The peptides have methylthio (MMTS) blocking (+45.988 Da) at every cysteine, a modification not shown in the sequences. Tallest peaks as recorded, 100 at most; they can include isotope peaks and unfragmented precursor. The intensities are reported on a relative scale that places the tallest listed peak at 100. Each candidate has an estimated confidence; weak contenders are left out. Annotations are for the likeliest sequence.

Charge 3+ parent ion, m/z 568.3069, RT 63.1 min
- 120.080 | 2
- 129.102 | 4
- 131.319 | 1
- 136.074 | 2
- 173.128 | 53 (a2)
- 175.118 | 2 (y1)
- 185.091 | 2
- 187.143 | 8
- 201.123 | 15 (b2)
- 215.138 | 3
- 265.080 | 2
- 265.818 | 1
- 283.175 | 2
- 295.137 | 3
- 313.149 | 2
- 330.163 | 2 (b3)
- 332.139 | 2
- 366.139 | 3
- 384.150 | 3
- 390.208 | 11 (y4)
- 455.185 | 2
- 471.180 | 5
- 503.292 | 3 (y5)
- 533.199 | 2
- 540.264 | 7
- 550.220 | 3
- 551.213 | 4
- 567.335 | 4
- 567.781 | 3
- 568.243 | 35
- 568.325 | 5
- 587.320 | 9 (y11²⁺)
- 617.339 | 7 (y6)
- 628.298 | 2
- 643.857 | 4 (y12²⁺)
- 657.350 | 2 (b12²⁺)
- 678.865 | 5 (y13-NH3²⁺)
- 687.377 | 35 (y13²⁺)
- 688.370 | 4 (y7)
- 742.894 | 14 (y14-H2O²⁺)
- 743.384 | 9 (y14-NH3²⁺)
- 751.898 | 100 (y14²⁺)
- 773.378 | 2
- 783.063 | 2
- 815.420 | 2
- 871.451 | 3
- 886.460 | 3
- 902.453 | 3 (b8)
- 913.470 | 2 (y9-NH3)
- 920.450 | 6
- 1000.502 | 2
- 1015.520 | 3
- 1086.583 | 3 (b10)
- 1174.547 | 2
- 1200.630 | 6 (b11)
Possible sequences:
- SIESLSRELANISAGR: almost certain
Monoisotopic mass: 1701.9010 Da | Precursor error: -1.2 ppm | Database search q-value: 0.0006

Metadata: The digest was prepared with trypsin. Which fragmentation method? HCD.